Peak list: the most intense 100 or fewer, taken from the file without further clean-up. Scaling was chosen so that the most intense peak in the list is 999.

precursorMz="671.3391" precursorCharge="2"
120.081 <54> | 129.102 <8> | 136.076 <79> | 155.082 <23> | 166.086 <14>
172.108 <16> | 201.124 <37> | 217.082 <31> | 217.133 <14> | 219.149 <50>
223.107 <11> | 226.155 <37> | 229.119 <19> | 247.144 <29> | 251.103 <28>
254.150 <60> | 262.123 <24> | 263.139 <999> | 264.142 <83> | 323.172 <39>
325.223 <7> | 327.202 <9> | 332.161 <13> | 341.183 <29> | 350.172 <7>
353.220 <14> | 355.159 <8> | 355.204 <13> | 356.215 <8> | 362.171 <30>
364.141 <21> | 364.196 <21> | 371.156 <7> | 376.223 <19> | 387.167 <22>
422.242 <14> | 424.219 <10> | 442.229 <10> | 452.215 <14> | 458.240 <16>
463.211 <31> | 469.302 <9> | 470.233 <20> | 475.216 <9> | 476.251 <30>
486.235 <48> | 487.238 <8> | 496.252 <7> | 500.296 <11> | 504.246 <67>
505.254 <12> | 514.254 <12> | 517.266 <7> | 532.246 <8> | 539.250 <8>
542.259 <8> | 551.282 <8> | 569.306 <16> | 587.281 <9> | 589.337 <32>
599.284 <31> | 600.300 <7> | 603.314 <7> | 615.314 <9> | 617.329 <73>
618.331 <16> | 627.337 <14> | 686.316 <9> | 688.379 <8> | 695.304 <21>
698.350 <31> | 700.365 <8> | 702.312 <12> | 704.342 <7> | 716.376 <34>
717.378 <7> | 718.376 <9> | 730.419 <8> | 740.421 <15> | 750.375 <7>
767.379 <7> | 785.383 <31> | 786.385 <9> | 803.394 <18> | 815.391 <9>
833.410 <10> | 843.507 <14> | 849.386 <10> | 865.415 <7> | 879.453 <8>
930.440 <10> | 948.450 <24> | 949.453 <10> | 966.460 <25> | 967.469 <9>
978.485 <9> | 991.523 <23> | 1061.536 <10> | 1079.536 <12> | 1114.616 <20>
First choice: VFDTPGVSYIPF
P(correct): 99%
Formula: C66H92N12O18; Error: -1.2 ppm; Intensity explained: 67%; Backbone bonds with an ion: 6 of 11; Organism: Segatella baroniae; Peptide ends: one end was not made by the enzyme; Order taken from the database: V1-F2, T4-S8
Annotation: 166.086 = y1, 263.139 = y2, 376.223 = y3, 247.144 = b2, 362.171 = b3, 803.394 = b8, 966.460 = b9, 1079.536 = b10, 542.259 = b5-H2O, 599.284 = b6-H2O, 698.350 = b7-H2O, 785.383 = b8-H2O, 948.450 = b9-H2O, 1061.536 = b10-H2O, 219.149 = a2, 155.082 = int. PG, 217.082 = int. DT, 223.107 = int. SY-CO, 251.103 = int. SY, 254.150 = int. PGV, 332.161 = int. VSY-H2O, 341.183 = int. PGVS, 350.172 = int. VSY, 371.156 = int. DTPG, 504.246 = int. PGVSY, 617.329 = int. PGVSYI, 120.081 = Imm-F, 136.076 = Imm-Y, 264.142 = y2 M+1, 505.254 = int. PGVSY M+1, 618.331 = int. PGVSYI M+1, 786.385 = b8-H2O M+1, 949.453 = b9-H2O M+1, 967.469 = b9 M+1

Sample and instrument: Derived from Segatella baroniae B14. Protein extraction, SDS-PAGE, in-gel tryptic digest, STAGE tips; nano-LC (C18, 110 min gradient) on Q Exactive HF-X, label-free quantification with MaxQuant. Sample details: strain: B14; material: cells; medium: M2-B. Proteins were subjected to digestion with trypsin. Method used for fragmentation: HCD.